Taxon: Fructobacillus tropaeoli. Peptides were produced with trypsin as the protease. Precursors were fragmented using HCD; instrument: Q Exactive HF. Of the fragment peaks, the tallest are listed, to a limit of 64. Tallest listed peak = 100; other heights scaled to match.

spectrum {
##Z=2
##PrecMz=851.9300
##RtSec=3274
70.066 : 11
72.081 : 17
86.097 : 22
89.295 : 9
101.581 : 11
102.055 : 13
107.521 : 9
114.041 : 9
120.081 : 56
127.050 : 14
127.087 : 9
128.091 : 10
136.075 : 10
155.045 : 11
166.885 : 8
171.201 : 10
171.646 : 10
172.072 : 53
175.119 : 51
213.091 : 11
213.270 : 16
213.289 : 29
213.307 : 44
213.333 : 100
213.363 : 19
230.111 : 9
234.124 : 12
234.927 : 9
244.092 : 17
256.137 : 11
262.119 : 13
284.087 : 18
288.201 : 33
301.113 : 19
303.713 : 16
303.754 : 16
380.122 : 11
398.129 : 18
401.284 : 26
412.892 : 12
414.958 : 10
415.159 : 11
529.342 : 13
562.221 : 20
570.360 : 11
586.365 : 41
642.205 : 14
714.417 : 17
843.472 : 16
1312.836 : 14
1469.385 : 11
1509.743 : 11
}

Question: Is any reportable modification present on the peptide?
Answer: None to report.

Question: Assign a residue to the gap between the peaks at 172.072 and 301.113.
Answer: Observed 129.041, residue mass 129.043, matched to glutamate (E).

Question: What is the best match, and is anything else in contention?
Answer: GNENFNLAEQGQILR, 99%

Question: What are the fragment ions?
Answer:
86.10  imm L/I
102.06  imm E
120.08  imm F
155.05  b2-NH3+
172.07  b2+
175.12  y1+
234.12  int(NF-CO)
244.09  int(NE)
262.12  int(NF)
284.09  b3-NH3+
288.20  y2+
301.11  b3+
398.13  b4-NH3+
401.28  y3+
415.16  b4+
529.34  y4+
562.22  b5+
586.37  y5+
714.42  y6+
843.47  y7+